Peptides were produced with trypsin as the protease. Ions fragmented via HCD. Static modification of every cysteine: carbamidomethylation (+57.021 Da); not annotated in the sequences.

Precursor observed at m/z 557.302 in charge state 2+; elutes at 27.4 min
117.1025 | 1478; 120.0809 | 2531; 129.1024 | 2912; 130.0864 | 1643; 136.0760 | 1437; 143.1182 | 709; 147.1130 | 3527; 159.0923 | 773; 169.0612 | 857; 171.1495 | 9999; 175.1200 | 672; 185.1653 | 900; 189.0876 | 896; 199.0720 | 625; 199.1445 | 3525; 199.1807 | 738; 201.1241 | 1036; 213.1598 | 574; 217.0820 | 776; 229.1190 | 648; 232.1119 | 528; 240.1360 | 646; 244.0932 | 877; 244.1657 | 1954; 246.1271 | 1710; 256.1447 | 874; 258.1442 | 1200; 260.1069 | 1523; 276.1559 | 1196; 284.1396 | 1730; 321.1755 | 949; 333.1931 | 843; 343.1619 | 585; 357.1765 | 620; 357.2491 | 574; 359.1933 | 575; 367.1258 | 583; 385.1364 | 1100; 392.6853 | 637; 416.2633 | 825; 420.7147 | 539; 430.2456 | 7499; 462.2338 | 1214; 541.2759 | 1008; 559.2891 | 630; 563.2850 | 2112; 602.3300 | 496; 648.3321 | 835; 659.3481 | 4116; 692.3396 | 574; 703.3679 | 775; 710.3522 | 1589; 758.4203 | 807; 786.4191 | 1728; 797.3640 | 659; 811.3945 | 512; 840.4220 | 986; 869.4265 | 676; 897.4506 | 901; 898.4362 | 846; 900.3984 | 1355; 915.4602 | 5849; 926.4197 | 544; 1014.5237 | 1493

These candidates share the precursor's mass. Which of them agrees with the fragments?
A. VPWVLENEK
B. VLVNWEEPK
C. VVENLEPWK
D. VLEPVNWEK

It is C, VVENLEPWK. In terms of matched b and y ions, the counts are 3 for A, 4 for B, 8 for C and 5 for D.

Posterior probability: 99%
Ion assignments: y1-H2O = 129.1024, y1-NH3 = 130.0864, y1 = 147.1130, W immonium = 159.0923, a2 = 171.1495, b2 = 199.1445, int VE-CO = 201.1241, int VE = 229.1190, int EN = 244.0932, int PW-CO = 256.1447, int PW = 284.1396, y2 = 333.1931, int VEN = 343.1619, int ENL = 357.1765, y3 = 430.2456, y4-H2O = 541.2759, y4 = 559.2891, y6 = 786.4191, y7-H2O = 897.4506, y7-NH3 = 898.4362, y7 = 915.4602, y8 = 1014.5237